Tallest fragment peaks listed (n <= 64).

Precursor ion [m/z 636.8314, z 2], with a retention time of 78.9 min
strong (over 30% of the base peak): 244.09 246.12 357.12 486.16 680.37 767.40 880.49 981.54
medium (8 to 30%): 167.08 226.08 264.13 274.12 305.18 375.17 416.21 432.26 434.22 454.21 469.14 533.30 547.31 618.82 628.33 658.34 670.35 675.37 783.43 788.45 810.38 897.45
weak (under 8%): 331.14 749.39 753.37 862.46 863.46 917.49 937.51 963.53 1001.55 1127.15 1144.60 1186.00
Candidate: QYTLSFTGSIR
Estimated probability: 99%
Molecular formula: C57H89N15O18; Calculated mass: 1271.6510 Da; Bonds covered: 7 of 10; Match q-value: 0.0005; Protein match: Complement factor H (LOC106590829, A0ABM3CBB1); Taxon: Salmo salar; Neutral mass: 1271.648 Da
Fragment ions:
a2 264.13
b2-H2O 274.12
b3-H2O 375.17
y4 432.26
y5 533.30
y6 680.37
y7-H2O 749.39
y7 767.40
y8-NH3 863.46
y8 880.49
y9-H2O 963.53
y9 981.54
y10 1144.60

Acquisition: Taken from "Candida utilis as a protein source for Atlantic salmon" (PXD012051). The sample is from Salmo salar. Sample details: material: blood plasma. Proteolysis: trypsin. MS used: Q Exactive.